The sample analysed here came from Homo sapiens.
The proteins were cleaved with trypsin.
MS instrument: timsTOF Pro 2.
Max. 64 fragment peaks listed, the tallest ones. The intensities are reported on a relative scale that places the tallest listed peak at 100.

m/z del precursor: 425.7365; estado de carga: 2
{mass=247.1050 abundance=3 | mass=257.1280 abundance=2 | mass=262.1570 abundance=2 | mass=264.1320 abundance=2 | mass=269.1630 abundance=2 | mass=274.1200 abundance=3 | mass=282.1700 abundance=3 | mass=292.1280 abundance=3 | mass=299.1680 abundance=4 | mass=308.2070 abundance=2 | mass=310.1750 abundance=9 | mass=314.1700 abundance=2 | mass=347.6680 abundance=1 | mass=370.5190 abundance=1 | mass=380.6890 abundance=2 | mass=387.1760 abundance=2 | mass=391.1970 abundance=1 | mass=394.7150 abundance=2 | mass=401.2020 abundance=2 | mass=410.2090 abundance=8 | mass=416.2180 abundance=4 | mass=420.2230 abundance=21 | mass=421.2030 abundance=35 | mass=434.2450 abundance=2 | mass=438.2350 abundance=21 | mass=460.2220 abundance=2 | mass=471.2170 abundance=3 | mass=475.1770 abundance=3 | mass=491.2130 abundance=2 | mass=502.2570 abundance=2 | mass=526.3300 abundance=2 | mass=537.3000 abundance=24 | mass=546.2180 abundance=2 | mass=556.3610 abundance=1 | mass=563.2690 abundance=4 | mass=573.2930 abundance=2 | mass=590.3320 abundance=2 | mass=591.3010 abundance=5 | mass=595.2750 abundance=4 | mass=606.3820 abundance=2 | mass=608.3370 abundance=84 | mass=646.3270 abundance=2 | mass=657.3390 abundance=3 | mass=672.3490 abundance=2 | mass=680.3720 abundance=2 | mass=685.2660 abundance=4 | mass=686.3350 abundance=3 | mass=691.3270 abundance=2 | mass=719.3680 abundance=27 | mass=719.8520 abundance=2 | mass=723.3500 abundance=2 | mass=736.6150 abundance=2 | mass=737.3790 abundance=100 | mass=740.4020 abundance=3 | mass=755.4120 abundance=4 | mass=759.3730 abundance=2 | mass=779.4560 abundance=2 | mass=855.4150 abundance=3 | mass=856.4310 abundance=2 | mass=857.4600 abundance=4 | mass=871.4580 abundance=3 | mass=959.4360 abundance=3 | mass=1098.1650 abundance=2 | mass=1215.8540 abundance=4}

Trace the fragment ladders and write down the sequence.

Charge 2+ and m/z 425.7365 put the neutral mass of the precursor at 849.458 Da.

The y series goes from the C-terminus, and its starting value is water plus a proton (19.018):
y2 310.1750: +291.1572 = tentatively K + Y, order unknown
y3 438.2350: +128.0600 = Q
y4 537.3000: +99.0650 = V
y5 608.3370: +71.0370 = A
y6 737.3790: +129.0420 = E
MH+ - last y ion: 113.09 = L/I

Reading, N- to C-terminus: LEAVQ[291.1572 Da] (unresolved stretches are given as masses). Each L may be isoleucine.

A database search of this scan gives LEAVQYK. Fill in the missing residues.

The gap of 291.1572 is YK, calculated 291.158.
Total: 849.460 Da calculated, 849.458 Da from the precursor.

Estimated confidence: confident, 99%
Peaks accounted for:
| m/z | ion |
|---|---|
| 737.3790 | y6 |
| 608.3370 | y5 |
| 421.2030 | y3-NH3 |
| 719.3680 | y6-H2O |
| 537.3000 | y4 |
| 420.2230 | y3-H2O |
| 438.2350 | y3 |
| 310.1750 | y2 |
| 299.1680 | internal AVQ |
| 292.1280 | internal QY |
| 264.1320 | internal QY-CO |
| 314.1700 | b3 |
| 391.1970 | internal VQY |